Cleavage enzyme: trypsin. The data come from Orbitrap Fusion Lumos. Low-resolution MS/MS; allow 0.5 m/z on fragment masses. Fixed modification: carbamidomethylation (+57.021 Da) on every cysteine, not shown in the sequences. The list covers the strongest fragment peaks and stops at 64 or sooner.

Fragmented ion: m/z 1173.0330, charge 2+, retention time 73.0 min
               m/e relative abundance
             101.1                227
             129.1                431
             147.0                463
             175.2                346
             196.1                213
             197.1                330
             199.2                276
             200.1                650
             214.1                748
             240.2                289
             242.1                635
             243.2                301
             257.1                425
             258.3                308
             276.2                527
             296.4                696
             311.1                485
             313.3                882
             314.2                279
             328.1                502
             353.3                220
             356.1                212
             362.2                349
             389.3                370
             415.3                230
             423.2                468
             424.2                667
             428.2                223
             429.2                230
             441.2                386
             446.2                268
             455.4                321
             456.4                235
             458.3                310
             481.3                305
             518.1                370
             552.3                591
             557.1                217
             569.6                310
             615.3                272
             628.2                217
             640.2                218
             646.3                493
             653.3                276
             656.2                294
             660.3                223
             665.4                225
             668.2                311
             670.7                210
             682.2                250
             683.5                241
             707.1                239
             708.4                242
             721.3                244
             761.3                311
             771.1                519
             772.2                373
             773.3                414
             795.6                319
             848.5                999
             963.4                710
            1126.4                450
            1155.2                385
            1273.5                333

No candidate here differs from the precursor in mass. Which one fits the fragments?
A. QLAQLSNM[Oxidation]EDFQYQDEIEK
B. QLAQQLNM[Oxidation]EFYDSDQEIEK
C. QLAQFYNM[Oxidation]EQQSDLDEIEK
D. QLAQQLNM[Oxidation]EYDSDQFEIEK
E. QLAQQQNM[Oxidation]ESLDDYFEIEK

B fits best.

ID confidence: 99%
Fragment annotation:
| m/z | ion |
|---|---|
| 147.0 | y1 |
| 276.2 | y2 |
| 389.3 | y3 |
| 518.1 | y4 |
| 646.3 | y5 |
| 761.3 | y6 |
| 848.5 | y7 |
| 963.4 | y8 |
| 1126.4 | y9 |
| 1273.5 | y10 |
| 242.1 | b2 |
| 313.3 | b3 |
| 441.2 | b4 |
| 682.2 | b6 |
| 129.1 | y1-H2O |
| 423.2 | b4-H2O |
| 424.2 | b4-NH3 |
| 552.3 | b5-NH3 |
| 665.4 | b6-NH3 |
| 101.1 | a1 |
| 214.1 | a2 |
| 628.2 | y5-H2O or y10-H2O++ |